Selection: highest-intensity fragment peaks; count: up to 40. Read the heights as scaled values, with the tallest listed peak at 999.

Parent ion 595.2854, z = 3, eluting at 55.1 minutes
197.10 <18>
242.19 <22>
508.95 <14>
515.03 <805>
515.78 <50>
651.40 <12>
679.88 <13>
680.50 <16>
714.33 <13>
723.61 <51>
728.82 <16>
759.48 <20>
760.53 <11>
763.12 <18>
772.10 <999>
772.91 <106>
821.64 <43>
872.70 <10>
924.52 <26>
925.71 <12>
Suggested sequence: AAVPSGASTGAHEAC[+57.0215]ELR
Conf.: probable
PTMs: carbamidomethylation on C15; Calculated mass: 1782.8319 Da; Matched intensity: 84%; Backbone bonds with an ion: 3 of 17; From protein: Enolase (eno, Q6MPQ2)
Matched peaks: 772.10 -> y15^2; 515.03 -> y15^3; 723.61 -> y14^2; 821.64 -> y16^2; 242.19 -> b3

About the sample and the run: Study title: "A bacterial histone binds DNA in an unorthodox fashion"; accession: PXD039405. Recorded for this sample: organism: Bdellovibrio bacteriovorus; material: cells; extract: sucrose gradient top fraction (soluble cytosolic proteins); method: LTQ Orbitrap Velos, CID, 120 min stepped gradient. Digestion was done with trypsin. Fragmentation used: CID. Fragments were measured at unit resolution, so match them within 0.5 m/z.